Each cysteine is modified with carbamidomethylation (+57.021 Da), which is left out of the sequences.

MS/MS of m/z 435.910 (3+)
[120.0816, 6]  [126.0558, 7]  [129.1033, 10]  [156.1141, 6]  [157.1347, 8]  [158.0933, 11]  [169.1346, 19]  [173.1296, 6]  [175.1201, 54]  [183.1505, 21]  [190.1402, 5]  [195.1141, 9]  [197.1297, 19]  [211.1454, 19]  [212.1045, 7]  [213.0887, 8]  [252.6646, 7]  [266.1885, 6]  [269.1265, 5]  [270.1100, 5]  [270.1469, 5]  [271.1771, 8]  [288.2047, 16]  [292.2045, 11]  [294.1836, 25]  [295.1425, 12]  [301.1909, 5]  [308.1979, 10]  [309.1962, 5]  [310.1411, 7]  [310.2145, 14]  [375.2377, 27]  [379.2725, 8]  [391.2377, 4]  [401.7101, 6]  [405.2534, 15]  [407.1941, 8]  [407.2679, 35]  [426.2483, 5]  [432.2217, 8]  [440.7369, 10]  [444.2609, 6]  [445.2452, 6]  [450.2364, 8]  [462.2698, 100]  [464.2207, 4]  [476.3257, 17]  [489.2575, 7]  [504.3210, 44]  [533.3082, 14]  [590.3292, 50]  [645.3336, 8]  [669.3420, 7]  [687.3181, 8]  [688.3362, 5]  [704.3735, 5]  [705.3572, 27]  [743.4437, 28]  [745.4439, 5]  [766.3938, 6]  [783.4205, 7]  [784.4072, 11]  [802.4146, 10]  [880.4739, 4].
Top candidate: VPLPPPN(deam)GASSLR [90%]
Calculated monoisotopic mass: 1304.7089 Da
From protein: Amine oxidase [copper-containing] 2 (AOC2, O75106)
Organism: Homo sapiens
Observed mass: 1304.708 Da
Order taken from the database: V1-P2
Peaks accounted for: y1-NH3+ = 158.0933 | a2+ = 169.1346 | y1+ = 175.1201 | PL-CO internal = 183.1505 | PP internal = 195.1141 | b2+ = 197.1297 | PL internal = 211.1454 | PN(deam) internal = 213.0887 | PN(deam)G internal = 270.1100 | y2-NH3+ = 271.1771 | y2+ = 288.2047 | b3-H2O+ = 292.2045 | PLP internal = 308.1979 | PPN(deam) internal = 310.1411 | b3+ = 310.2145 | y3+ = 375.2377 | a4+ = 379.2725 | y8++ = 401.7101 | PLPP internal = 405.2534 | PPPN(deam) internal = 407.1941 | b4+ = 407.2679 | y4-H2O+ = 444.2609 | y4-NH3+ = 445.2452 | y9++ = 450.2364 | y4+ = 462.2698 | PPPN(deam)G internal = 464.2207 | a5+ = 476.3257 | b5+ = 504.3210 | y5+ = 533.3082 | y6+ = 590.3292 | y7-NH3+ = 688.3362 | y7+ = 705.3572 | y8-H2O+ = 784.4072 | y8+ = 802.4146

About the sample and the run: Taxonomy: Homo sapiens. Digestion was done with trypsin. Dissociation method: HCD.